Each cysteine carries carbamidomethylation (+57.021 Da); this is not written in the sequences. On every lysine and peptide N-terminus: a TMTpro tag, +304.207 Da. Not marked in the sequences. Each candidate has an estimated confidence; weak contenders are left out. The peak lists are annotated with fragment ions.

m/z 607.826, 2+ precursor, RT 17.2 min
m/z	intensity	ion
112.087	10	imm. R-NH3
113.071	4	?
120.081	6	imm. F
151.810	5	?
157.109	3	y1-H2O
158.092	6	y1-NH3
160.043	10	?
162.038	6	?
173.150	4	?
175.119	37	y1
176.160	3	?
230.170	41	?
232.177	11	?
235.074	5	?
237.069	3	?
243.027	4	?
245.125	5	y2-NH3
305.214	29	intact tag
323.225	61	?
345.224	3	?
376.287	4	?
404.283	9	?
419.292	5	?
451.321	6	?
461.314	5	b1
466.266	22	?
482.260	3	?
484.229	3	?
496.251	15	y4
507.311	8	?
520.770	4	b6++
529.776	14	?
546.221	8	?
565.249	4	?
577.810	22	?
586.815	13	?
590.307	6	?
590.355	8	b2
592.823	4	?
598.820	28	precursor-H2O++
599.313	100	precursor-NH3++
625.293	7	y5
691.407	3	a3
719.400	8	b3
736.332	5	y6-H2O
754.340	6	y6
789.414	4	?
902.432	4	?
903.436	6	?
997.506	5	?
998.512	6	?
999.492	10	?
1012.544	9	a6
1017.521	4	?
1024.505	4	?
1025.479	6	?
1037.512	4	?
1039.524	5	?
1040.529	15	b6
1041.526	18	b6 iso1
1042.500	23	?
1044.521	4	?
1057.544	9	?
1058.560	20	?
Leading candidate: REESFSR 80%
Neutral mass: 1213.637 Da

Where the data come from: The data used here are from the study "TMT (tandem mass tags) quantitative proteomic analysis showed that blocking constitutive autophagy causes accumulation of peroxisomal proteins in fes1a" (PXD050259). Organism of origin: Arabidopsis thaliana. Recorded for this sample: material: seedlings; medium: MS solid medium. Proteins were proteolysed with trypsin. Setup: Q Exactive HF, HCD.